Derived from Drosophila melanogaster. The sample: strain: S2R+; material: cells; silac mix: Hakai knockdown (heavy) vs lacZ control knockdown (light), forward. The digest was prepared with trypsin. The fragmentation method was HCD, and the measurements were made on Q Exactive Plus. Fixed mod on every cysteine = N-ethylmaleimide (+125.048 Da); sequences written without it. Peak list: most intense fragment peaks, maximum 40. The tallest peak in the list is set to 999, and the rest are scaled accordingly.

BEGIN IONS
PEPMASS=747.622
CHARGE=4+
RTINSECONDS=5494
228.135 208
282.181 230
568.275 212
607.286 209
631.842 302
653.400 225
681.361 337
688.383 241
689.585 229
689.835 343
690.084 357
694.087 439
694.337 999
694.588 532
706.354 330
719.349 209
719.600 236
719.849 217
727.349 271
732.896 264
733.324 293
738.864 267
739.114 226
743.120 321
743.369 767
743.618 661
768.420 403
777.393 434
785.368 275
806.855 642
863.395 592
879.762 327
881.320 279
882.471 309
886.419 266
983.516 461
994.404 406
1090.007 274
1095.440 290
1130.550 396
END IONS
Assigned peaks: 785.368: y6 | 886.419: y7 +T | 733.324: y12^2+ | 806.855: y13^2+ +F | 863.395: y14^2+ +L | 1090.007: y18^2+ | 694.087: y23^4+ | 719.349: y24^4+ +T | 568.275: b5 | 681.361: b6 +L | 631.842: b11^2+ | 688.383: b12^2+ +L | 743.120: prec-H2O^4+ | 743.369: prec-NH3^4+ | 694.337: y23^4+ isotope | 694.588: y23^4+ 2nd isotope | 719.600: y24^4+ isotope | 719.849: y24^4+ 2nd isotope | 743.618: prec-NH3^4+ isotope
Assignment: LTHTDLKPENILFVDSDYTSHYNHK
Estimated confidence: fairly confident, 90%
Other contenders: none found
PTMs: none; Chemical formula: C134H199N35O43; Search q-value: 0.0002; Neutral mass: 2986.459 Da; Order not fixed by the main ion series: H3-D5, P8-I11, V14-Y18, S20-K25